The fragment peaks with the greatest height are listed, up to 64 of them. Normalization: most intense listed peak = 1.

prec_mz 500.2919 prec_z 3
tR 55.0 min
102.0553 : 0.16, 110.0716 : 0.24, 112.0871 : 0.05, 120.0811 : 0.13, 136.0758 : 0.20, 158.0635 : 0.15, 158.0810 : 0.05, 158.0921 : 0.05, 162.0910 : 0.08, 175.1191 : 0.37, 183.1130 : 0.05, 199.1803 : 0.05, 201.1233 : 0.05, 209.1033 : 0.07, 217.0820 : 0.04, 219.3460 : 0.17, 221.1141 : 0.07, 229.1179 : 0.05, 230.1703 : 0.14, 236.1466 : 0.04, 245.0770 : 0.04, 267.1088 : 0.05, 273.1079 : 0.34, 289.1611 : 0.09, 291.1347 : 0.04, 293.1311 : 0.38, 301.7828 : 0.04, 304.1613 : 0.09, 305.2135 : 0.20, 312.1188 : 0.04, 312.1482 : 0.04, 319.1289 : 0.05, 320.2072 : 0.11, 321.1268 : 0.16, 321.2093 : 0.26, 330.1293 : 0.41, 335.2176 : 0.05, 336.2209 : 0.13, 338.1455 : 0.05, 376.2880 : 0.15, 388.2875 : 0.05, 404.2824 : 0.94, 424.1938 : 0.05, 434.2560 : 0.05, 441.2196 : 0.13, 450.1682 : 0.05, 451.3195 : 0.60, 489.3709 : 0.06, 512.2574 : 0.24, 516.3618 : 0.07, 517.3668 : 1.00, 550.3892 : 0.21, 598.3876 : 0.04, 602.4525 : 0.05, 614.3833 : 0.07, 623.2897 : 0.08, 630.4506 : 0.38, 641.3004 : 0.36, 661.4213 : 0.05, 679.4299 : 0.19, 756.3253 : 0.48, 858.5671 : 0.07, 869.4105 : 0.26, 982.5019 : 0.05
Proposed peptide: [TMTpro]-VIILDEAHER [0.95]
Mods: a TMTpro tag on the N-terminus
Molecular formula: C60[13C]7H112N16[15N]2O20
Error: +4.2 ppm
Matched intensity: 57%
Bonds covered: 9 of 9
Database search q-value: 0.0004
Neutral mass: 1497.854 Da
Stretches of unproven order: none
Ion assignments: immonium E 102.0553, immonium H 110.0716, immonium R-NH3 112.0871, y1-NH3 158.0921, y1 175.1191, internal LD-CO 201.1233, internal AH 209.1033, internal DE-CO 217.0820, y3^2+ 221.1141, internal LD 229.1179, internal DE 245.0770, internal HE 267.1088, y2 304.1613, intact tag 305.2135, y5-H2O^2+ 312.1482, internal EAH 338.1455, a1 376.2880, b1 404.2824, y3-NH3 424.1938, y3 441.2196, a2 489.3709, y4 512.2574, b2 517.3668, a3 602.4525, y5-H2O 623.2897, b3 630.4506, y5 641.3004, y6 756.3253, b5 858.5671, y7 869.4105, y8 982.5019

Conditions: This sample is of Arabidopsis thaliana origin. Sample conditions: material: seedlings; medium: MS solid medium. The protein sample was treated with trypsin for digestion. Fragment spectra were generated by HCD and measured on Q Exactive HF.